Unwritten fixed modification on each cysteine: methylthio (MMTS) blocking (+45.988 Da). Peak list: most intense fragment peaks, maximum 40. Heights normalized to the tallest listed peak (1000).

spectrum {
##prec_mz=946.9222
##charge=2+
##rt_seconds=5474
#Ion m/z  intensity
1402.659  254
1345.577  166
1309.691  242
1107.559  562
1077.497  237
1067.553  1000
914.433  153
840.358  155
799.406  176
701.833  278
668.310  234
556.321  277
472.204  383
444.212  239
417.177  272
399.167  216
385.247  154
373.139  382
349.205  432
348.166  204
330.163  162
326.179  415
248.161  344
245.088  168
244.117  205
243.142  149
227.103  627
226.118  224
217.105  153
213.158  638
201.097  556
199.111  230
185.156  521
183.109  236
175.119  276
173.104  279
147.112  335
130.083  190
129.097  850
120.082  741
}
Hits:
- EAFSLFDKDGDGCITTK (confidence 0.90)
Modified residues: only the fixed ones; Calculated monoisotopic mass: 1891.8332 Da; Precursor error: -1.8 ppm; Share of listed intensity explained: 20%; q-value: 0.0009; Observed mass: 1891.830 Da; Order not shown by the fragments: E1-L5, F6-D9, G10-D11, G12-I14
Fragment assignments:
mz,ion
120.082,F immonium
349.205,y3
248.161,y2
147.112,y1
417.177,b4-H2O
668.310,y6
1345.577,y12
840.358,y8

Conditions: The material is from Solanum tuberosum. Recorded for this sample: material: tuber tissue. Digested with trypsin. Instrument of acquisition: Q Exactive.